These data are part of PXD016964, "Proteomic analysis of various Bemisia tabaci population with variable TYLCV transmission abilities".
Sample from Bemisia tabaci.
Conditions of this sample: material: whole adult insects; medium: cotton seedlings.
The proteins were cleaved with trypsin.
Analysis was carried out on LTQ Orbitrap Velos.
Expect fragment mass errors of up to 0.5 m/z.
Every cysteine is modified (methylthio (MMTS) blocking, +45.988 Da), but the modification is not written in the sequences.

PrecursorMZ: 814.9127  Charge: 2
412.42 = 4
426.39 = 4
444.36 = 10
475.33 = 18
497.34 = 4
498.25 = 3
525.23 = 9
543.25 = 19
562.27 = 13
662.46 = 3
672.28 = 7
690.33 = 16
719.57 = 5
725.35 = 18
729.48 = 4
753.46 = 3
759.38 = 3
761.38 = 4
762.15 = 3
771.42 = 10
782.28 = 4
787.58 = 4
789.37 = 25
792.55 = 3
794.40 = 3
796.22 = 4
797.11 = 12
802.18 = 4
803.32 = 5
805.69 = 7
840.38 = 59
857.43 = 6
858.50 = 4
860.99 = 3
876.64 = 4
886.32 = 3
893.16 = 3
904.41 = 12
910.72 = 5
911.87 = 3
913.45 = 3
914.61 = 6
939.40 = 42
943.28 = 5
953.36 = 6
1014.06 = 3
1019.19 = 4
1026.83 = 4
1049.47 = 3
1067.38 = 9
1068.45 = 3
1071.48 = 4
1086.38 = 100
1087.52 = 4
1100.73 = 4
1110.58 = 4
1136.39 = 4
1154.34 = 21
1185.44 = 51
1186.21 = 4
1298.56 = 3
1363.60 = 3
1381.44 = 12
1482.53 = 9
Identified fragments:
* 444.36 = b5+
* 475.33 = y4+
* 525.23 = b6-H2O+
* 543.25 = b6+
* 562.27 = y5+
* 672.28 = b7-H2O+
* 690.33 = b7+
* 725.35 = y6+
* 761.38 = a8+
* 771.42 = b8-H2O+
* 789.37 = b8+
* 840.38 = y7+
* 886.32 = b9-H2O+
* 904.41 = b9+
* 939.40 = y8+
* 1049.47 = b10-H2O+
* 1067.38 = b10+
* 1086.38 = y9+
* 1087.52 = y9+ 13C
* 1136.39 = b11-H2O+
* 1154.34 = b11+
* 1185.44 = y10+
* 1298.56 = y11+
* 1363.60 = b13-H2O+
* 1381.44 = b13+
* 1482.53 = b14+
First choice: GSADIVFVDYSNITK (0.99)
Mods: none; Formula: C73H113N17O25; Calculated monoisotopic mass: 1627.8094 Da; Share of listed intensity explained: 75%; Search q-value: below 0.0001; Precursor neutral mass: 1627.811 Da; Stretches of unproven order: G1-D4, N12-I13